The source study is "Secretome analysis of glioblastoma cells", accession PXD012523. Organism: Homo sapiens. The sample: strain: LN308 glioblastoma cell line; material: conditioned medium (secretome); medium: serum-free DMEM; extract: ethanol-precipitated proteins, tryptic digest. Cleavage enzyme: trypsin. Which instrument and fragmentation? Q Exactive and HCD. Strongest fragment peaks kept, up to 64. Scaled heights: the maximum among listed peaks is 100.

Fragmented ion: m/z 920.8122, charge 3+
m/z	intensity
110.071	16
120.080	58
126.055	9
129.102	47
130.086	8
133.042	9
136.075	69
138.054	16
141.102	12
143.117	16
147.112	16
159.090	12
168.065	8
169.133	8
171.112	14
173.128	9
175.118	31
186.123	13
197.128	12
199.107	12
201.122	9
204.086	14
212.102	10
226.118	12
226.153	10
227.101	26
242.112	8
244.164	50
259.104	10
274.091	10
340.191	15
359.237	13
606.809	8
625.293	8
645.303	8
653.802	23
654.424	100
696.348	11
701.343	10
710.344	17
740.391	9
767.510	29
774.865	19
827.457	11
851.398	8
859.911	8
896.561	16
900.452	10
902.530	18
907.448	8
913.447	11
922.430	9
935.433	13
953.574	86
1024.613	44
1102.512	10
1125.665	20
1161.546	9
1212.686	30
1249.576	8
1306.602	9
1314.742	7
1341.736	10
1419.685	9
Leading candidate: KTFSH[+57.0215]ELSDFGLESTAGEIPVVAIR, probability 0.55 or [+57.0215]-KTFSHELSDFGLESTAGEIPVVAIR, probability 0.10 or K[+57.0215]TFSHELSDFGLESTAGEIPVVAIR, probability 0.10 or KTFSHE[+57.0215]LSDFGLESTAGEIPVVAIR, probability 0.05
The fragments leave the site open.
Observed mass: 2759.415 Da
Peak annotations (top candidate):
654.424 → y6
953.574 → y9
120.080 → Imm-F
1024.613 → y10
175.118 → y1
1212.686 → y12
767.510 → y7
653.802 → b11++
1125.665 → y11
774.865 → b13++
710.344 → b12++
896.561 → y8
110.071 → Imm-H
143.117 → internal GL-CO
171.112 → internal GL
359.237 → y3
197.128 → internal PV
1341.736 → y13
900.452 → b7
1102.512 → b9
701.343 → b12-H2O++
1419.685 → b12
1306.602 → b11
201.122 → internal LS
173.128 → internal LS-CO
1249.576 → b10
859.911 → b15-H2O++
169.133 → internal PV-CO
625.293 → b10++